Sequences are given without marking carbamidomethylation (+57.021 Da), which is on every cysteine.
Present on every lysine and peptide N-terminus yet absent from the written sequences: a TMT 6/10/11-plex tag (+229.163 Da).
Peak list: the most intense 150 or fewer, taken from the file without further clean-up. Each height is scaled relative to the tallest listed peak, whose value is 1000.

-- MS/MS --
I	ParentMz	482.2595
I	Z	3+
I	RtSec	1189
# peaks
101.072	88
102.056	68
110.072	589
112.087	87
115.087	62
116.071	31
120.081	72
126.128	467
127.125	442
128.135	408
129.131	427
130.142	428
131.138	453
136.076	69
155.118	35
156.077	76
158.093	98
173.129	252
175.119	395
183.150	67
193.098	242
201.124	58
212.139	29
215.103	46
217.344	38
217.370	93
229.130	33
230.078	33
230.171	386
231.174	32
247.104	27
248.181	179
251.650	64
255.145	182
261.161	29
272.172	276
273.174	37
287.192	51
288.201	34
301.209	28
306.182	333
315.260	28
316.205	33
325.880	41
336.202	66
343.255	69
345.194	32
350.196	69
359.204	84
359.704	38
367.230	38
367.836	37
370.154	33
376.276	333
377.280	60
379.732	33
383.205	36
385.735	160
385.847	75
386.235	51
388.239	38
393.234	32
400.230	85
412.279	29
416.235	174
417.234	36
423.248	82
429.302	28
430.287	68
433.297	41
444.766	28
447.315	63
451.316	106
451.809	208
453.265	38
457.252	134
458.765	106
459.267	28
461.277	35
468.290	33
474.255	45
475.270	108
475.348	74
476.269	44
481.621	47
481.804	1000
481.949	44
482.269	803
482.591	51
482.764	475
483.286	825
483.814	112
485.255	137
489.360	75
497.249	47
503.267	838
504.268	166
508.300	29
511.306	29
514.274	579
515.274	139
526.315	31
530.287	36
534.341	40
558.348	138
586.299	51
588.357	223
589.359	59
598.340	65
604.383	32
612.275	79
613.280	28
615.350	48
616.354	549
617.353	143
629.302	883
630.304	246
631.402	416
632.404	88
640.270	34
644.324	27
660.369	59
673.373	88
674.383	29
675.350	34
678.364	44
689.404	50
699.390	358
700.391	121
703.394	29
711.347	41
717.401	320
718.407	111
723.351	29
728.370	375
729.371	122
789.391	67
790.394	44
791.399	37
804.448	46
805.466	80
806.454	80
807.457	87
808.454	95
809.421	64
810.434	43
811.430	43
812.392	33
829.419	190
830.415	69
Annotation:
- y1 +R, 175.12
- y2 +P, 272.17
- y3 +Q, 400.23
- y4 +N, 514.27
- y5 +D, 629.30
- y6 +V, 728.37
- y7 +T, 829.42
- b1 +G, 287.19
- b2 +E, 416.24
- b3 +S, 503.27
- b4 +L, 616.35
- b5 +T, 717.40
- y1-NH3, 158.09
- y2-NH3, 255.15
- y3-NH3, 383.21
- y4-NH3, 497.25
- y5-NH3, 612.28
- y6-NH3, 711.35
- y7-NH3, 812.39
- b3-H2O, 485.26
- b4-H2O, 598.34
- b5-H2O, 699.39
- a2, 388.24
- a3, 475.27
- a4, 588.36
- a5, 689.40
- SL-CO internal, 173.13
- SL internal, 201.12
- VD internal, 215.10
- DN internal, 230.08
- immonium Q, 101.07
- immonium E, 102.06
- immonium R-NH3, 112.09
- intact tag, 230.17
- tag reporter, 126.13
- tag reporter, 127.13
- tag reporter, 128.14
- tag reporter, 129.13
- tag reporter, 130.14
- tag reporter, 131.14
- intact tag isotope, 231.17
- y2 isotope, 273.17
- b3 isotope, 504.27
- y4 isotope, 515.27
- a4 isotope, 589.36
- y5-NH3 isotope, 613.28
- b4 isotope, 617.35
- y5 isotope, 630.30
- b5-H2O isotope, 700.39
- b5 isotope, 718.41
- y6 isotope, 729.37
- y7 isotope, 830.42
Best hit: GESLTVDNQPR, probability 0.99
Modifications: only the fixed ones
Chemical formula: C57[13C]4H102N17[15N]O22
Calculated monoisotopic mass: 1443.7521 Da
Precursor error: +3.2 ppm
Intensity explained: 52%
From protein: Exocyst complex component 4 (Exoc4, Q62824)
Location: 327-337
Organism: Rattus norvegicus

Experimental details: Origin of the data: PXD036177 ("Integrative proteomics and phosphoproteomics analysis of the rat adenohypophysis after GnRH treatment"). The sample was sourced from Rattus norvegicus. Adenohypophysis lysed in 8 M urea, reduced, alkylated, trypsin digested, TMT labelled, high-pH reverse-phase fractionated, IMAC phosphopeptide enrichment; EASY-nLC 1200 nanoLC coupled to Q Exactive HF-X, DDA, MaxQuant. The proteins had been digested by trypsin. Note that fragmentation was by HCD.